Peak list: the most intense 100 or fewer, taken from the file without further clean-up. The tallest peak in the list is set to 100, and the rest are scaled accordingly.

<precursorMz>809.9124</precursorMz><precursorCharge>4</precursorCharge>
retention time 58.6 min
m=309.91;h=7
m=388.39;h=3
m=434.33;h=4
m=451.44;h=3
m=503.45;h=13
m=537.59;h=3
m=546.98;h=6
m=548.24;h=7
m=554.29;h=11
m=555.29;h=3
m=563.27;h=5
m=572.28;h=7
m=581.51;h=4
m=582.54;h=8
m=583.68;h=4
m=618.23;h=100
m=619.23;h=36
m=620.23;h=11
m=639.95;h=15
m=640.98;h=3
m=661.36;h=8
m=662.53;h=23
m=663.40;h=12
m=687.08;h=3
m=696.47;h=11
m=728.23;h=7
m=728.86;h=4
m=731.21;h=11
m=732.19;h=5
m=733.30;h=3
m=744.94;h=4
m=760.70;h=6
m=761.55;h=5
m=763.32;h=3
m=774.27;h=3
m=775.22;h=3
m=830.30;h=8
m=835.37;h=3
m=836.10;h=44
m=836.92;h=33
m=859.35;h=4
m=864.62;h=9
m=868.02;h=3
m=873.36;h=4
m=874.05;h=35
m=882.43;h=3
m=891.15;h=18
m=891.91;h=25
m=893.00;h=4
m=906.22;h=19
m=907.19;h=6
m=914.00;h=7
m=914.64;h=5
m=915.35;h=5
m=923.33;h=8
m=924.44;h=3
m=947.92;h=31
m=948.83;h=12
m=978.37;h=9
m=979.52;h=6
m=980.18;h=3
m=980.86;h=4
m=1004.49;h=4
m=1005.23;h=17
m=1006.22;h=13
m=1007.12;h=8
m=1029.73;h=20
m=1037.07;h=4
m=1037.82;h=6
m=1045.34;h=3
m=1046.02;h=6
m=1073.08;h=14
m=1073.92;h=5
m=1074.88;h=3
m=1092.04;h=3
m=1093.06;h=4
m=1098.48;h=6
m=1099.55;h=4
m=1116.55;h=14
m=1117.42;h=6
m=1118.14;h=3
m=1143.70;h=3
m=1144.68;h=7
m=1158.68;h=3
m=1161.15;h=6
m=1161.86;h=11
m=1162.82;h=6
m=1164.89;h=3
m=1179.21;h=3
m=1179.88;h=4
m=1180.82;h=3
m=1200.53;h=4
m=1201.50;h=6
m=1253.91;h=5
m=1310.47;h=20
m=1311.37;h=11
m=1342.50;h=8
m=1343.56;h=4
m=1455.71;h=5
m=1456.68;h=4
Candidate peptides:
1) (itraq8)-EEVEDVSSYLC(cam)TELDK(itraq8)IPM(ox)AQR: near certain
PTMs: an iTRAQ 8-plex tag on the N-terminus, carbamidomethylation on C11, an iTRAQ 8-plex tag on K16 and oxidation on M19 | Molecular formula: C124[13C]14H226N34[15N]2O48S2 | Share of listed intensity explained: 41% | Bonds covered: 11 of 21 | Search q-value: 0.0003 | Residues whose order the peaks leave open: E1-E2, V3-D5, C11-E13, D15-K16, P18-R22
What each peak is:
- 563.27: b2
- 618.23: y5
- 619.23: y5 M+1
- 639.95: y8(2+)
- 696.47: y9(2+)
- 731.21: y6
- 732.19: y6 M+1
- 891.15: y12(2+)
- 906.22: b5
- 907.19: b5 M+1
- 923.33: b13(2+)
- 947.92: y13(2+)
- 1005.23: b6
- 1006.22: b6 M+1
- 1029.73: y14(2+)
- 1073.08: y15(2+)
- 1116.55: y16(2+)
- 1310.47: b17(2+)
- 1342.50: b9
- 1343.56: b9 M+1
- 1455.71: b10
- 1456.68: b10 M+1

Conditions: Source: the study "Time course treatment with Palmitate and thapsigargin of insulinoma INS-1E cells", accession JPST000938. Taxonomy: Rattus rattus. Proteins digested, iTRAQ 8-plex labelled, pooled, fractionated by liquid chromatography (fractions each run separately), analysed by LC-MS/MS on LTQ Orbitrap Velos. Experimental condition: material: INS-1E insulinoma cells; strain: INS-1E. Enzymatic digestion was performed using trypsin. Recorded with CID fragmentation (instrument: LTQ Orbitrap Velos). Low-resolution MS/MS; allow 0.5 m/z on fragment masses.